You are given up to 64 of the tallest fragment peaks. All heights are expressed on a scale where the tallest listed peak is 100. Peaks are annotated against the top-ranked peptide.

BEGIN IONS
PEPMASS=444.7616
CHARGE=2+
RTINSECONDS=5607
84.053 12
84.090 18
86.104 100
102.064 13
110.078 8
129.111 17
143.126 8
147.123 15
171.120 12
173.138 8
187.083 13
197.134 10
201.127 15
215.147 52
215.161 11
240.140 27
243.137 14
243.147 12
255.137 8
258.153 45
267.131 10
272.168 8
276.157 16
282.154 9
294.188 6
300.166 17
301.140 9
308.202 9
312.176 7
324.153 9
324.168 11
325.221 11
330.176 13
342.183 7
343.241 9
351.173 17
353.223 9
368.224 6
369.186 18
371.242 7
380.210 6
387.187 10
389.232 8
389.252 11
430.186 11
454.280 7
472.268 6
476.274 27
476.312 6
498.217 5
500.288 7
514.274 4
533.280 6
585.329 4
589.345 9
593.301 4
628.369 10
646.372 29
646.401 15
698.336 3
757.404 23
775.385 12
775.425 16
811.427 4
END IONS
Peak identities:
* 276.157 = y2+
* 389.232 = y3+
* 476.274 = y4+
* 589.345 = y5+
* 646.372 = y6+
* 775.425 = y7+
* 243.137 = b2+
* 628.369 = y6-H2O+
* 757.404 = y7-H2O+
Peptide matches:
#1 LEGLSLEK [possible]
#2 LEGISLEK [possible]
The sequence fits with Ile and with Leu.
Measured neutral mass: 887.509 Da

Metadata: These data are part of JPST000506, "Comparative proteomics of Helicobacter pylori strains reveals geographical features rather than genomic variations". The sample: organism: Helicobacter pylori. The enzyme used for digestion was trypsin.